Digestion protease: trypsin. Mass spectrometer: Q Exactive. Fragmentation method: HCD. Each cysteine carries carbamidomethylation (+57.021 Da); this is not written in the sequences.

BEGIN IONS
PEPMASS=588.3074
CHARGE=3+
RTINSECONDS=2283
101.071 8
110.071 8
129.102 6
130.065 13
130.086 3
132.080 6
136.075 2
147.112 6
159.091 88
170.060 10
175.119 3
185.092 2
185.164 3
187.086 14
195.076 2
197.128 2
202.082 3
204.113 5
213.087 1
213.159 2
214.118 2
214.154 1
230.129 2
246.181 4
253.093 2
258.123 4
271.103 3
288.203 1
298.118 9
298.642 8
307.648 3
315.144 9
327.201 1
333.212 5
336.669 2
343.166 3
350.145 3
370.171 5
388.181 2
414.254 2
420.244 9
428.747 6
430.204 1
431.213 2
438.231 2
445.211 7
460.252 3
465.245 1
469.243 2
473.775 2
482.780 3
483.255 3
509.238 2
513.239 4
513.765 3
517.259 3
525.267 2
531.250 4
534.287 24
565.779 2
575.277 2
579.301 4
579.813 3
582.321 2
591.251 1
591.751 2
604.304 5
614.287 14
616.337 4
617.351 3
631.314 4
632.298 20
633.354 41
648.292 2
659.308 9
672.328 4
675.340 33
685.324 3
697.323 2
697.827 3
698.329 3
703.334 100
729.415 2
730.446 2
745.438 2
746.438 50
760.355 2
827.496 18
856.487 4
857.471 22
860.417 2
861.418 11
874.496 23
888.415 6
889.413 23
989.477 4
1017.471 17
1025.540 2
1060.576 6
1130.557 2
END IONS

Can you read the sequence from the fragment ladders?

The neutral mass is 1761.900 Da for the 3+ precursor at m/z 588.3074.

y ions, from the C-terminus, starting at water plus a proton (19.018):
y1 147.112: +128.094 = K
y2 246.181: +99.069 = V
y3 333.212: +87.031 = S
y4 420.244: +87.032 = S
y5 534.287: +114.043 = N
y6 633.354: +99.067 = V
y7 746.438: +113.084 = L/I
y8 874.496: +128.058 = Q
y9 1060.576: +186.080 = W
Subtract the last y ion from the whole peptide (MH+): 702.33 = residues left unassigned

b-ion series, N-terminus onward, starting at 1.007 (a proton):
b? 430.204: +429.197 = residues left unassigned
b? 531.250: +101.046 = T
b? 632.298: +101.048 = T
b? 703.334: +71.036 = A
b? 889.413: +186.079 = W
b? 1017.471: +128.058 = Q
b? 1130.557: +113.086 = L/I

That gives [429.197]TTAWQLVNSSVK; these steps do not settle the rest. Any L could be I.

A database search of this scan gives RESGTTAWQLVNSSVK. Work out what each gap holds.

- RESG: calculated 429.197, observed 429.197
The whole peptide comes to 1761.901 Da, against 1761.900 measured.

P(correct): 99%
Ion assignments: Q immonium = 101.07, y1-H2O = 129.10, y1-NH3 = 130.09, y1 = 147.11, W immonium = 159.09, internal LV-CO = 185.16, internal NS = 202.08, internal LV = 213.16, internal VN = 214.12, internal AW-CO = 230.13, y2 = 246.18, internal AW = 258.12, b6-H2O++ = 307.65, internal WQ = 315.14, internal LVN = 327.20, y3 = 333.21, b7-H2O++ = 343.17, internal VNSS = 388.18, y4 = 420.24, y8-H2O++ = 428.75, b4 = 430.20, b8++ = 445.21, b9++ = 509.24, b5-H2O = 513.24, y5-NH3 = 517.26, b5 = 531.25, y5 = 534.29, b10++ = 565.78, a6 = 604.30, b6-H2O = 614.29, b6 = 632.30, y6 = 633.35, a7 = 675.34, b7-H2O = 685.32, b7 = 703.33, y7-NH3 = 729.42, y7 = 746.44, y8-H2O = 856.49, y8-NH3 = 857.47, a8 = 861.42, y8 = 874.50, b8 = 889.41, a9 = 989.48, b9 = 1017.47, y9 = 1060.58, b10 = 1130.56